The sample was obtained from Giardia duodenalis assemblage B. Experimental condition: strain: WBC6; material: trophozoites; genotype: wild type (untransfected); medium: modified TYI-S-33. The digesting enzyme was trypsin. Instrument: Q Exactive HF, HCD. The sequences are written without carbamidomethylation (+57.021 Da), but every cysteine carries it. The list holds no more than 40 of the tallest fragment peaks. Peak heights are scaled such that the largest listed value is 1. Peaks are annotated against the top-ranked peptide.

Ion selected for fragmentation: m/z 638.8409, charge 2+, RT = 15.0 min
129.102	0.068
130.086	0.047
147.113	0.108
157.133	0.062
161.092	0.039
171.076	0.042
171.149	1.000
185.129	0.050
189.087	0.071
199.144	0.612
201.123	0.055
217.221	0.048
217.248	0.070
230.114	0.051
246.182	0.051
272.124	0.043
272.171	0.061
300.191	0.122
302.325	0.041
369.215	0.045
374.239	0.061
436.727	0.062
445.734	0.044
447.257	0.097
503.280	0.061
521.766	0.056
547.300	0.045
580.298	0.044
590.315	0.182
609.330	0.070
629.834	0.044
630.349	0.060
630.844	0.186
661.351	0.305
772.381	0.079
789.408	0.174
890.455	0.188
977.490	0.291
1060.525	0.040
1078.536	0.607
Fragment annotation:
147.113 y1
246.182 y2
374.239 y3
503.280 y4
590.315 y5
661.351 y6
789.408 y7
890.455 y8
445.734 y8²⁺
977.490 y9
1078.536 y10
199.144 b2
300.191 b3
129.102 y1-H2O
130.086 y1-NH3
772.381 y7-NH3
436.727 y8-H2O²⁺
1060.525 y10-H2O
580.298 y11-H2O²⁺
369.215 b4-H2O
171.149 a2
629.834 precursor-H2O²⁺
161.092 internal TS-CO
171.076 internal TS-H2O
189.087 internal TS
201.123 internal VT
230.114 internal TQ
Match: VVTSTQASEQVK
ID confidence: 0.99
Calculated mass: 1275.6670 Da
Share of listed intensity explained: 83%
Neutral mass: 1275.667 Da
Stretches of unproven order: none